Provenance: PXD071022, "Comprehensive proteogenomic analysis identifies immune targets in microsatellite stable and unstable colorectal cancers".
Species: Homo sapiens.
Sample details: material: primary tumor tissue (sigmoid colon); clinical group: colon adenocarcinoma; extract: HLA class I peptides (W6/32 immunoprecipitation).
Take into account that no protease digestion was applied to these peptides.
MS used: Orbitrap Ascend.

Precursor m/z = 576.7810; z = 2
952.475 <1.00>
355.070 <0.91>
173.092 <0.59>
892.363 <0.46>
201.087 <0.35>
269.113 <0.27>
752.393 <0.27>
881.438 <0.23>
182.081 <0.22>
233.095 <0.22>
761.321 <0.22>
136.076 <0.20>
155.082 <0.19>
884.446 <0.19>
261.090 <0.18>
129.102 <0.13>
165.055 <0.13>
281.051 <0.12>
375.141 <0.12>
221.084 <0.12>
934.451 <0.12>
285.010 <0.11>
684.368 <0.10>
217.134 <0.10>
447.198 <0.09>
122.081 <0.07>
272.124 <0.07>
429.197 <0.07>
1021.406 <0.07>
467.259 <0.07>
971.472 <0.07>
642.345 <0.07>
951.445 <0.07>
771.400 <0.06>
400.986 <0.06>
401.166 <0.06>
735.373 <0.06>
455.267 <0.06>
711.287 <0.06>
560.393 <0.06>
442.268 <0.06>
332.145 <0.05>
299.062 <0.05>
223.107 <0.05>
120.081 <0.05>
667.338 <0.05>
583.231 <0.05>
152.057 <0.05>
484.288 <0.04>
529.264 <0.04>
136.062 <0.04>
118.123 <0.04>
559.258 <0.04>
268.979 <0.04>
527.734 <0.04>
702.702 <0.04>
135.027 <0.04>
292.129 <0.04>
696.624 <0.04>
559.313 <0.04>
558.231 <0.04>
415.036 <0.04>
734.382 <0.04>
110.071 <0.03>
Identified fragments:
* 182.081 = y1+ +Y
* 269.113 = y2+ +S
* 752.393 = y7+
* 881.438 = y8+ +E
* 952.475 = y9+ +A
* 201.087 = b2+ +AE
* 272.124 = b3+ +A
* 401.166 = b4+ +E
* 529.264 = b5+ +K
* 642.345 = b6+ +L
* 884.446 = b9+ +GGQ
* 971.472 = b10+ +S
* 734.382 = y7-H2O+
* 735.373 = y7-NH3+
* 173.092 = a2+
* 442.268 = internal AEKL
* 136.076 = imm Y
Sequences that fit:
1. AEAEKLGGQSY, probability 0.99
PTMs: none | Elemental formula: C49H77N13O19 | Calculated mass: 1151.5459 Da | Precursor mass error: +1.4 ppm | Share of listed intensity explained: 44% | Bond coverage: 7 of 10 | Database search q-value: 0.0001 | Taxon: Homo sapiens | Neutral mass: 1151.547 Da
Looks chimeric with: MEMGQEHQY (2+), giving b2+ 261.090, y3+ 447.198, y6+ 761.321, y7+ 892.363, y8+ 1021.406